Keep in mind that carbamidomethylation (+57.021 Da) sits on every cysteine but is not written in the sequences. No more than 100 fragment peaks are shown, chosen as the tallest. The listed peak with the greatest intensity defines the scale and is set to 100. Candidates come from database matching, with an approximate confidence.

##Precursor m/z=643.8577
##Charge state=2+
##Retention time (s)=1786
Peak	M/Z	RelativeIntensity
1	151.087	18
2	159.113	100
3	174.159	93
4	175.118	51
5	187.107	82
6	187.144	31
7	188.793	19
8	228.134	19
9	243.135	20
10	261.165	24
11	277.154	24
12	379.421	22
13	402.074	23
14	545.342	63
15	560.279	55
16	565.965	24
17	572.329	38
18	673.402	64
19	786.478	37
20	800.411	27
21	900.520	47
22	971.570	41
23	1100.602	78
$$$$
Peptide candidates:
- SVEANLQGLVTR: very strong
Monoisotopic mass: 1285.6990 Da; Share of listed intensity explained: 58%; Bonds covered: 7 of 11; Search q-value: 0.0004; Neutral mass: 1285.701 Da; Order not shown by the fragments: S1-V2, G8-T11
Identified fragments: 159.11 a2, 175.12 y1, 187.11 b2, 228.13 internal-NL, 545.34 y5, 673.40 y6, 786.48 y7, 900.52 y8, 971.57 y9, 1100.60 y10

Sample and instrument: The origin of the sample is Nicotiana benthamiana. Peptides were produced with trypsin as the protease. Run on Q Exactive, fragmented with HCD.